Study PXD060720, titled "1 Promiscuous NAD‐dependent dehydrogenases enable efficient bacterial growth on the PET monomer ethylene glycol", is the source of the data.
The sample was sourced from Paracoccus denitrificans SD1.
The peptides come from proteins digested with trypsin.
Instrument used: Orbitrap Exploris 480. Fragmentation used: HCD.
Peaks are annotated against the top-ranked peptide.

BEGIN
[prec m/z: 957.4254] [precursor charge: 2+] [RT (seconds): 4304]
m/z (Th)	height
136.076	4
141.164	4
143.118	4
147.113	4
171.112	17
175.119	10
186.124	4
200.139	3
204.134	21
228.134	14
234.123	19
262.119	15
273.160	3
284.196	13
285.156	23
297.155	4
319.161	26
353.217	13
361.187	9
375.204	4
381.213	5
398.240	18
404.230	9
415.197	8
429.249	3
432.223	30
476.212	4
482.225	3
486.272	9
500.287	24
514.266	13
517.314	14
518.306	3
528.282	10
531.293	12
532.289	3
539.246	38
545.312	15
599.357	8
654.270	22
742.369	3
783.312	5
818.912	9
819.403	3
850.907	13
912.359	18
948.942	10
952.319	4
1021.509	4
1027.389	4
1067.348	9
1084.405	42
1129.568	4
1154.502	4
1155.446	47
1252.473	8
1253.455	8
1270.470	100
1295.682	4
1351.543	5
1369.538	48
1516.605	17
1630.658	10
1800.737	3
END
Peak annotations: 1270.470: y(12) | 1369.538: y(13) | 1155.446: y(11) | 1084.405: y(10) | 539.246: y(5) | 432.223: int. GLNF | 319.161: y(3) | 285.156: int. GLN | 654.270: y(6) | 204.134: y(2) | 234.123: int. NF-CO | 912.359: y(8) | 398.240: b(4) | 1516.605: y(14) | 171.112: b(2) | 545.312: b(5) | 262.119: int. NF | 517.314: a(5) | 228.134: int. LN | 284.196: b(3) | 528.282: b(5)-NH3 | 1630.658: y(15) | 361.187: int. NFV | 1253.455: y(12)-NH3 | 381.213: b(4)-NH3 | 783.312: y(7) | 1027.389: y(9) | 136.076: immonium Y | 476.212: int. NFVD | 143.118: a(2) | 186.124: y(2)-H2O | 375.204: int. LNF | 147.113: y(1) | 200.139: int. LN-CO | 482.225: y(4)
Call: IGLNFVDAGDEEDGYDGK (confident)
Mods: none; Molecular formula: C82H120N20O33; Calculated monoisotopic mass: 1912.8327 Da; Mass error: +1.9 ppm; Explained intensity: 75%; Bond coverage: 16 of 17; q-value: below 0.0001; Taxon: Paracoccus denitrificans; Measured neutral mass: 1912.836 Da; Order taken from the database: I1-G2